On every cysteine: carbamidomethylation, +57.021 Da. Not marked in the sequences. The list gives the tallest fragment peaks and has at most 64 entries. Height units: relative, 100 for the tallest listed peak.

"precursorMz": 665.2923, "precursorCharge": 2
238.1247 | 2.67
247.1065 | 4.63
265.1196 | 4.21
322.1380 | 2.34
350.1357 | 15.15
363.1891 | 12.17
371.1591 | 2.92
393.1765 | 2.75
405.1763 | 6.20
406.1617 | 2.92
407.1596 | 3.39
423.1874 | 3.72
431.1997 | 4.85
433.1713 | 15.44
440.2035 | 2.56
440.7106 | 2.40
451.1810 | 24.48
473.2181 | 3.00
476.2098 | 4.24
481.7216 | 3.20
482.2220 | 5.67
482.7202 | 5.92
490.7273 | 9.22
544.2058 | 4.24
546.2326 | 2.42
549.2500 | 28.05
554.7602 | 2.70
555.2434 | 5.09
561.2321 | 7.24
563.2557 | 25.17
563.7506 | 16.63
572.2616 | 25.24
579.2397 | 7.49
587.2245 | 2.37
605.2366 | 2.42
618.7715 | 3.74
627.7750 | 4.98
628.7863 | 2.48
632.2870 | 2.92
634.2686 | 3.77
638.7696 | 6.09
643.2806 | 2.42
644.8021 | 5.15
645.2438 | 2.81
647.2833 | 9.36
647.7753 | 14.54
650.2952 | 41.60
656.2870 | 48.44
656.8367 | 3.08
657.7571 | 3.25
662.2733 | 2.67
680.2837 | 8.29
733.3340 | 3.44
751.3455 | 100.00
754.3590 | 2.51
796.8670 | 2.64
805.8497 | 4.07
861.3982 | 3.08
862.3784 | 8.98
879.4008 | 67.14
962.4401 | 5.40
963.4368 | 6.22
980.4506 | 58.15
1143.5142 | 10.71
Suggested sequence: GEYTQTTGESEK [near certain, 99%]
Modifications: none
Cleavages seen: 7 of 11
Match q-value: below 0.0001
Observed mass: 1328.570 Da
Assignments: {"y7": 751.3455, "y8": 879.4008, "y9": 980.4506, "precursor-H2O++": 656.2870, "y6": 650.2952, "y5": 549.2500, "y10++": 572.2616, "y10-H2O++": 563.2557, "b4": 451.1810, "y10-NH3++": 563.7506, "b4-H2O": 433.1713, "b3": 350.1357, "y3": 363.1891, "y10": 1143.5142, "y9++": 490.7273, "y8-NH3": 862.3784, "b6": 680.2837, "b5": 579.2397, "b5-H2O": 561.2321, "y9-NH3": 963.4368, "y9-NH3++ isotope": 482.7202, "y9-NH3++": 482.2220, "y9-H2O": 962.4401, "y11-H2O++": 627.7750, "y8-H2O++": 431.1997, "int YT-H2O": 247.1065, "int YT": 265.1196, "a4": 423.1874, "y7-H2O": 733.3340, "y9-H2O++": 481.7216, "y8-H2O": 861.3982, "y6-H2O": 632.2870, "int YTQ": 393.1765, "b6-H2O": 662.2733, "y8++": 440.2035, "a3": 322.1380}

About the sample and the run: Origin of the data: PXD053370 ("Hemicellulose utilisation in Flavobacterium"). Species sampled: Flavobacterium sp. F52. Sample details: strain: DSM2064 (UW101); material: whole cells; medium: minimal A medium with xyloglucan. The proteins were cleaved with trypsin. Measured on Orbitrap Fusion.